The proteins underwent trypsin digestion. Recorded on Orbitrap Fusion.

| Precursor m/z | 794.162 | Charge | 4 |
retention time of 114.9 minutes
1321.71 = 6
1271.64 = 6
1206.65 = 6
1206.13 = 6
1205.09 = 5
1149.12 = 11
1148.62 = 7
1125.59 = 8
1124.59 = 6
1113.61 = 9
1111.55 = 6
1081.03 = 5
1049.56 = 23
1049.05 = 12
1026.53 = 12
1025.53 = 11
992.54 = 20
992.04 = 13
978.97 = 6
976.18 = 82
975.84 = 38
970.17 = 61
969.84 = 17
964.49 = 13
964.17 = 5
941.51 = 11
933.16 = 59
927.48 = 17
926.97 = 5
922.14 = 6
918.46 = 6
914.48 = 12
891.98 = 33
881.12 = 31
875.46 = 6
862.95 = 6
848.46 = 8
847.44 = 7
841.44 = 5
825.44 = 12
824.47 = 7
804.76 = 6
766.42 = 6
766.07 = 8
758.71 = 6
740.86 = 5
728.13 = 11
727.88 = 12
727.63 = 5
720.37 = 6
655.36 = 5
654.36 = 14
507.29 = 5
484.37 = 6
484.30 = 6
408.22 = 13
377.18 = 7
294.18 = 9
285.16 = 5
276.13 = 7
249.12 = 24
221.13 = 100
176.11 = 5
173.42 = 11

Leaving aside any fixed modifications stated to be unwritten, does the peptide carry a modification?
No, none to report.

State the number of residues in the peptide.
Peptide length = 28 residues.

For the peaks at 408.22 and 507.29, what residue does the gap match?
The gap is 99.07, which matches valine (V), residue mass 99.07.

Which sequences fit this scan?
TFQGVTEDAKNTVYLRPETAQGIFVNFK - very high

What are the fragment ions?
  221.13 a2
  249.12 b2
  276.13 int. FQ
  285.16 int. QGV
  294.18 y2
  377.18 b3
  408.22 y3
  507.29 y4
  654.36 y5
  766.07 y20^3
  824.47 y7
  847.44 y22^3
  881.12 y23^3
  891.98 y15^2
  933.16 y25^3
  941.51 y16^2
  975.84 y26^3
  976.18 y26^3 iso1
  992.04 y17^2
  992.54 y17^2 iso1
  1025.53 b18^2
  1049.05 y18^2
  1049.56 y18^2 iso1
  1111.55 b20^2
  1148.62 y20^2
  1149.12 y20^2 iso1
  1206.13 y21^2